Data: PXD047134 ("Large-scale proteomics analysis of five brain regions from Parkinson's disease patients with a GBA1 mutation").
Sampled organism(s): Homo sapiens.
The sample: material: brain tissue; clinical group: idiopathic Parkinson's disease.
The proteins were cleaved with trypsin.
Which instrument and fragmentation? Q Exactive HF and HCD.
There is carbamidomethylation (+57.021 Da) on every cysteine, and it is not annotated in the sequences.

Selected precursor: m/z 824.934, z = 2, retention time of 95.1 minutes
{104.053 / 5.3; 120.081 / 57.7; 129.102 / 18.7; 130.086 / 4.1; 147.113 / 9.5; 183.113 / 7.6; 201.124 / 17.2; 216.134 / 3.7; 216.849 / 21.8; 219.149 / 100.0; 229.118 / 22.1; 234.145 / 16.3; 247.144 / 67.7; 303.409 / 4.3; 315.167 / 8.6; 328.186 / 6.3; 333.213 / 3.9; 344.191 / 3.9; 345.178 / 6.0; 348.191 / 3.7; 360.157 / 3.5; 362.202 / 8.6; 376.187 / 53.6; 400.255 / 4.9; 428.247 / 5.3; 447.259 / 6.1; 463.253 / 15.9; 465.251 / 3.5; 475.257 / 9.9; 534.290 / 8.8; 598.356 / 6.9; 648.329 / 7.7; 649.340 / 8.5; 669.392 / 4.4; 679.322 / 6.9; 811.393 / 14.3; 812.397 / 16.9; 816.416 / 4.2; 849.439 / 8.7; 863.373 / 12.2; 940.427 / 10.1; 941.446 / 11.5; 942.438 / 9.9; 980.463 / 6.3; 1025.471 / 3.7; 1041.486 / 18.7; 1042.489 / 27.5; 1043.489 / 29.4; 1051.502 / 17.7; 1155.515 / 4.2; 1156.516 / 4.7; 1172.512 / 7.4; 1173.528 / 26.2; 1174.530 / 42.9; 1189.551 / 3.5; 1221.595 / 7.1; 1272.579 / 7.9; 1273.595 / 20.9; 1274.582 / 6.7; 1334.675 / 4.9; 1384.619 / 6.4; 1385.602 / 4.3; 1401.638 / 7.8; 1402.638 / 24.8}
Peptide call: KADIGIAMGISGSDVSK (90%)
PTMs: none
Matched intensity: 17%
Backbone bonds with an ion: 9 of 16
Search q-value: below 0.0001
Precursor neutral mass: 1647.853 Da
Marked peaks:
immonium M 104.053
y(1)-H2O 129.102
y(1)-NH3 130.086
y(1) 147.113
b(2)-NH3 183.113
y(2)-H2O 216.134
y(2) 234.145
b(3) 315.167
y(3) 333.213
a(4) 400.255
b(4) 428.247
b(6) 598.356
b(7) 669.392
y(7) 679.322
p-NH3++ 816.416
y(9) 849.439
y(10) 980.463
y(11) 1051.502
y(13) 1221.595
y(14) 1334.675
Probably co-isolated: FVEVMTEYNATQSK (2+, m/z 823.89): b(2) 247.144, y(3) 362.202, b(3) 376.187, y(4) 463.253, b(4) 475.257, y(5) 534.290, y(6) 648.329, y(7) 811.393, y(9) 1041.486